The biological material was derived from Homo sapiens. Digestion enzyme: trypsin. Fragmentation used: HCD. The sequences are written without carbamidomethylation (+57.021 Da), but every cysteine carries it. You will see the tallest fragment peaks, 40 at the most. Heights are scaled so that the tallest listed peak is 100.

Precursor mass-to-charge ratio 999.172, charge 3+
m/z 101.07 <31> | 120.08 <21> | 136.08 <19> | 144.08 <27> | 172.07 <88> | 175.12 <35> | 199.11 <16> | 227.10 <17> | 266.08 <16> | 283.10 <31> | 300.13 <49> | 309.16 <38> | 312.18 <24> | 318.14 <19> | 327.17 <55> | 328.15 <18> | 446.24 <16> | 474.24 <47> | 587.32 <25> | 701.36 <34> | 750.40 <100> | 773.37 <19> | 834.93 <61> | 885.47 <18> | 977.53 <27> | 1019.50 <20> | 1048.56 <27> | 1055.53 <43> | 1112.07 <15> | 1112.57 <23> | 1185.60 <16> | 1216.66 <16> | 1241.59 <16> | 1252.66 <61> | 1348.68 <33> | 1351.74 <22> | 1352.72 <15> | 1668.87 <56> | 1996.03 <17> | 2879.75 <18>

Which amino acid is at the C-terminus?
Arginine, written R.

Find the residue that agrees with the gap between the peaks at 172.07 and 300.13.
A residue mass of 128.06, that of glutamine (Q), matches the observed gap of 128.06.

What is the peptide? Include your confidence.
- [Carbamyl]-QQPTQFINPETPGYVGFANLPNQVHR [0.99]

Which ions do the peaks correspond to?
y6+	750.40
b1+	172.07
y15++	834.93
y11+	1252.66
y15+	1668.87
internal QPT	327.17
b2+	300.13
internal PTQF	474.24
y19++	1055.53
internal QPT-H2O	309.16
y1+	175.12
internal PTQFIN	701.36
y24++	1348.68
imm(Q)	101.07
b2-NH3+	283.10
a1+	144.08
y9+	1048.56
y8+	977.53
internal PTQFI	587.32
y2+	312.18
y20++ isotope	1112.57
y12+	1351.74
imm(F)	120.08
internal PGY	318.14
b6+	773.37
imm(Y)	136.08
internal PET	328.15
y16++	885.47
internal PE	227.10
y18+	1996.03
y21++	1185.60
internal PT	199.11
internal FANL	446.24
y20++	1112.07

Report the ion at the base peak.
m/z 750.40 is assigned as y6+, that is, the last 6 residues (PNQVHR), charge 1+.

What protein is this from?
Septin-2 (SEPTIN2, Q15019), residues 4 to 29.